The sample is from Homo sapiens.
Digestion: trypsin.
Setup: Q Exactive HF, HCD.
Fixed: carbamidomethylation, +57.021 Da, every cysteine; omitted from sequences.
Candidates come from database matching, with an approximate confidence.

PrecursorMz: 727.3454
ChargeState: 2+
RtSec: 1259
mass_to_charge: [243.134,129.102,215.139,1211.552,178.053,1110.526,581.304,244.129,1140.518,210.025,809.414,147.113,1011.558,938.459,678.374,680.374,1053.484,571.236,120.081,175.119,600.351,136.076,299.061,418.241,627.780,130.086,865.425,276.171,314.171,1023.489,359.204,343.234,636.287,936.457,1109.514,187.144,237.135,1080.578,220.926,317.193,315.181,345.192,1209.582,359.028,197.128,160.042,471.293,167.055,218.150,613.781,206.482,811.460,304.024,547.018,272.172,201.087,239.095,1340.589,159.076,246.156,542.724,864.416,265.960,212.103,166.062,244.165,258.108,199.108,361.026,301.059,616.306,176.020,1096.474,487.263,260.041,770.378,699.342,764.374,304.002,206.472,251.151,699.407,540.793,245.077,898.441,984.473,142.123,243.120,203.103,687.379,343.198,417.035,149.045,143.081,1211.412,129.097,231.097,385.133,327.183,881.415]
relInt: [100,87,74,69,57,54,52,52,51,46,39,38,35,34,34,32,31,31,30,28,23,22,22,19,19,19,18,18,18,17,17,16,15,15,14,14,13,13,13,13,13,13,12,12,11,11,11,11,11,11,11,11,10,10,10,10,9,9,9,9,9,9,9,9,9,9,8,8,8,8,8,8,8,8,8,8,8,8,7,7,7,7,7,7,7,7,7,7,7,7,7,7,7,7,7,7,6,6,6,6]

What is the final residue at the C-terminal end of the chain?
Arginine [R].

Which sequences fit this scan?
1. LEASDEEVYTAAR (prob. 0.99)

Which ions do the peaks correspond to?
* 175.119 = y1 +R
* 246.156 = y2 +A
* 317.193 = y3 +A
* 418.241 = y4 +T
* 581.304 = y5 +Y
* 680.374 = y6 +V
* 809.414 = y7 +E
* 938.459 = y8 +E
* 1053.484 = y9 +D
* 1140.518 = y10 +S
* 1211.552 = y11 +A
* 1340.589 = y12 +E
* 243.134 = b2 +LE
* 314.171 = b3 +A
* 215.139 = a2
* 244.129 = int(TAA)
* 136.076 = immonium Y

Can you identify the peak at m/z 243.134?
The ion b2 gives the peak at m/z 243.134; it corresponds to the first 2 residues (LE), charge 1+.